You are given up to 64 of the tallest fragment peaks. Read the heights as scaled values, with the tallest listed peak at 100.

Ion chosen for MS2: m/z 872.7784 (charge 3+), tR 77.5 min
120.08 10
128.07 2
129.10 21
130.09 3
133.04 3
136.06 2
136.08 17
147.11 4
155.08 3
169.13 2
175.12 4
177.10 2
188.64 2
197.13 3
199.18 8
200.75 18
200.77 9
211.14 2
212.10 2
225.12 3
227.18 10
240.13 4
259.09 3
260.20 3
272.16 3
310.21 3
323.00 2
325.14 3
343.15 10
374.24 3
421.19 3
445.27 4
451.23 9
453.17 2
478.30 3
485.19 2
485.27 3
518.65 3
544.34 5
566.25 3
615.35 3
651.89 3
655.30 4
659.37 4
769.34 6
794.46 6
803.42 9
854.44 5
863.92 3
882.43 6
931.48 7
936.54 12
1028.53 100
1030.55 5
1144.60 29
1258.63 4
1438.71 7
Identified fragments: y1 = 147.11; y2 = 260.20; y3 = 374.24; y4 = 445.27; y5 = 544.34; y6 = 659.37; y8 = 803.42; y10 = 931.48; y11 = 1028.53; y13 = 1258.63; b2 = 227.18; b4 = 485.27; b7 = 794.46; b9 = 936.54; y1-H2O = 129.10; y1-NH3 = 130.09; a2 = 199.18; PG internal = 155.08; EE internal = 259.09; PGAGSD internal = 485.19; PIVAAY internal = 615.35; Imm-C(cam) = 133.04; Imm-Y = 136.08
Ranking:
#1 LLEEPIVAAYC[+57.0215]VTEPGAGSDVANIK	very strong, 99%
Calculated monoisotopic mass: 2615.3153 Da; Mass error: -0.7 ppm; Backbone bonds with an ion: 14 of 24; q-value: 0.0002; Protein: Medium-chain specific acyl-CoA dehydrogenase, mitochondrial (408567, A0A7M7R2U7); Protein positions: 144-168; Residues whose order the peaks leave open: P5-V7, Y10-V12, T13-E14, G16-A17, G18-S19

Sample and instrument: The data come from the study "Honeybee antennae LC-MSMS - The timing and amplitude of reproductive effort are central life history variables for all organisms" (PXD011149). Sample from Apis mellifera. Digest: trypsin. MS/MS acquired on Q Exactive.